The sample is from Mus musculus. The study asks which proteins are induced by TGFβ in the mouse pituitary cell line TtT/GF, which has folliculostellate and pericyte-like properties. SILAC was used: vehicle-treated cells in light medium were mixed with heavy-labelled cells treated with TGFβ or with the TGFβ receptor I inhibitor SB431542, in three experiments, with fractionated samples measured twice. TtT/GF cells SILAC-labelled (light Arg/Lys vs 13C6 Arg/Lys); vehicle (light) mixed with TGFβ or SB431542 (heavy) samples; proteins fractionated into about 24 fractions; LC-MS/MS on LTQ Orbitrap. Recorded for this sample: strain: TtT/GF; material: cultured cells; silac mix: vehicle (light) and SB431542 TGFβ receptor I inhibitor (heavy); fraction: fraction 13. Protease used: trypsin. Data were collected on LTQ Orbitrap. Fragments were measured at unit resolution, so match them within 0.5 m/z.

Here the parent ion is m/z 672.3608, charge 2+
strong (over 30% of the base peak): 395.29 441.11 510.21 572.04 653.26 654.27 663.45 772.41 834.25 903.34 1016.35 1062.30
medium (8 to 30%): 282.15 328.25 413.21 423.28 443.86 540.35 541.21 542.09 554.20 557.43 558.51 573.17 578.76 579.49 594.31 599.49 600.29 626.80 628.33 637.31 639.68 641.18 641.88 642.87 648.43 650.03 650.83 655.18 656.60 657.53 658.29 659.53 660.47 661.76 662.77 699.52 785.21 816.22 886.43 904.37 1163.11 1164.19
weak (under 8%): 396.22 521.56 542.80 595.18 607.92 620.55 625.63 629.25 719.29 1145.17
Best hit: GAAGALMVYDITR[Label:13C(6)]
ID confidence: 99%
Modifications: a heavy SILAC label on R13 | Calculated mass: 1342.7011 Da | Precursor mass error: +4.5 ppm | Intensity explained: 53% | Backbone bonds with an ion: 6 of 12 | Residues the ladder does not order: G1-A5, V8-Y9, T12-R13
Annotated peaks:
- y2, 282.15
- b5, 328.25
- y3, 395.29
- y3 isotope, 396.22
- b6, 441.11
- y4, 510.21
- b7-H2O, 554.20
- b7, 572.04
- b7 isotope, 573.17
- b8-H2O, 653.26
- parent-H2O++, 663.45
- y6, 772.41
- b9-H2O, 816.22
- b9, 834.25
- y7, 903.34
- y7 isotope, 904.37
- y8, 1016.35
- b11, 1062.30